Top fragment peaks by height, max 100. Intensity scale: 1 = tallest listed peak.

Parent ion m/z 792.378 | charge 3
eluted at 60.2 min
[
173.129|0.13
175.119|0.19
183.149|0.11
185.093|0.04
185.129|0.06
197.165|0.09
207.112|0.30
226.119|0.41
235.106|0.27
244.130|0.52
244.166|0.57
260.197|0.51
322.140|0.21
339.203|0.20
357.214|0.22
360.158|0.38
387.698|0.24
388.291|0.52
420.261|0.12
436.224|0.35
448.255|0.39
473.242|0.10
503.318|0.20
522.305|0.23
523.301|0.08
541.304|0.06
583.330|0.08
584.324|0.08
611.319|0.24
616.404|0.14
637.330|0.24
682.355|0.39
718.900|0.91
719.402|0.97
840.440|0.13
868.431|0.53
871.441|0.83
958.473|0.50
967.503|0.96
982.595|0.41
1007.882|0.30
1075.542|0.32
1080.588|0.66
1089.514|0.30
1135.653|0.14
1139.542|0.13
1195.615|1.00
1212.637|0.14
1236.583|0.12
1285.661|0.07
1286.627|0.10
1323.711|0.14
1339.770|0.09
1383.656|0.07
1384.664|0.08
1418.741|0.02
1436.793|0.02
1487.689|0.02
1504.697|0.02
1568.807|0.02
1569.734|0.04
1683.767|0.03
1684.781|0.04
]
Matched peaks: {"y1": 175.119, "a2": 207.112, "b2": 235.106, "b3": 322.140, "y6++": 387.698, "y7++": 436.224, "y4": 522.305, "y5": 637.330, "y7": 871.441, "y8": 958.473, "y9": 1089.514, "b10": 1139.542, "y10": 1236.583, "y11": 1383.656, "y11 iso1": 1384.664, "y14": 1683.767, "y14 iso1": 1684.781}
Likeliest peptide: YASIEKNGEFFMSPHDFVTR
Confidence: confident, 99%
Molecular formula: C108H155N27O32S | Share of listed intensity explained: 25% | Backbone bonds with an ion: 12 of 19 | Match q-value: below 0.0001 | Source protein: Electrogenic aspartate/glutamate antiporter SLC25A13, mitochondrial (Slc25a13, Q9QXX4) | Residues: 24-43 | Organism: Mus musculus | Observed mass: 2374.112 Da | Residues whose order the peaks leave open: Y1-A2, I4-K6, N7-E9, F17-T19

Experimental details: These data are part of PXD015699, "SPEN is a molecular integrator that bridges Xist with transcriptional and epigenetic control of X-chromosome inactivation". Species: Mus musculus. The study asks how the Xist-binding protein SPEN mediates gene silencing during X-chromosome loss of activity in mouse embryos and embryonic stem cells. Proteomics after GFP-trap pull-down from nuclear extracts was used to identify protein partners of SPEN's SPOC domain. Sample details: material: nuclear extract; extract: GFP-trap immunoprecipitate. Proteins were digested with trypsin. Fragment spectra were generated by HCD and measured on Q Exactive HF-X.